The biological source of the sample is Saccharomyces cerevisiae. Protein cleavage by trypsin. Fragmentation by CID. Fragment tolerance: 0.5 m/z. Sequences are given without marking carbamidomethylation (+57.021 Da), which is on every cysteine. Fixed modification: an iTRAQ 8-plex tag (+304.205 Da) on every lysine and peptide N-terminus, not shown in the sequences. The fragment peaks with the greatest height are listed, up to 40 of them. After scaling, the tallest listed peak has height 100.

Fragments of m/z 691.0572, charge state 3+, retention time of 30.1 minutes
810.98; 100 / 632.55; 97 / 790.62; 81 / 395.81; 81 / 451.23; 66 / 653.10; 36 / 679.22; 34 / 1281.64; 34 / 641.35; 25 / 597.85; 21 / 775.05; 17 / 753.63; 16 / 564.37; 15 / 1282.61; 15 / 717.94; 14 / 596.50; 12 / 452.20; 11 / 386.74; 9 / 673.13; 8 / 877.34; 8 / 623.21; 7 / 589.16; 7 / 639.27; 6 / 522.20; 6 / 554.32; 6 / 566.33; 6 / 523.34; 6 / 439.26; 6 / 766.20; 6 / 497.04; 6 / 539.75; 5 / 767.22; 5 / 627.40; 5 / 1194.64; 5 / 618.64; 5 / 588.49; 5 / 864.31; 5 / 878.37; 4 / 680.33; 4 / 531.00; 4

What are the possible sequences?
AFVELENSSPELK (confidence 99%)

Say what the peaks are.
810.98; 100 [b12++] / 632.55; 97 [b9-H2O++] / 790.62; 81 [y4] / 395.81; 81 [y4++] / 451.23; 66 [y1] / 653.10; 36 [unknown] / 679.22; 34 [unknown] / 1281.64; 34 [b9] / 641.35; 25 [b9++] / 597.85; 21 [b8++] / 775.05; 17 [y11++] / 753.63; 16 [unknown] / 564.37; 15 [y2] / 1282.61; 15 [b9 isotope] / 717.94; 14 [unknown] / 596.50; 12 [unknown] / 452.20; 11 [y1 isotope] / 386.74; 9 [unknown] / 673.13; 8 [unknown] / 877.34; 8 [y5] / 623.21; 7 [unknown] / 589.16; 7 [unknown] / 639.27; 6 [unknown] / 522.20; 6 [unknown] / 554.32; 6 [b7++] / 566.33; 6 [unknown] / 523.34; 6 [unknown] / 439.26; 6 [y5++] / 766.20; 6 [unknown] / 497.04; 6 [unknown] / 539.75; 5 [y7++] / 767.22; 5 [unknown] / 627.40; 5 [unknown] / 1194.64; 5 [b8] / 618.64; 5 [unknown] / 588.49; 5 [unknown] / 864.31; 5 [b5] / 878.37; 4 [y5 isotope] / 680.33; 4 [unknown] / 531.00; 4 [y7-H2O++]

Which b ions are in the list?
b5, b7, b8, b9 and b12.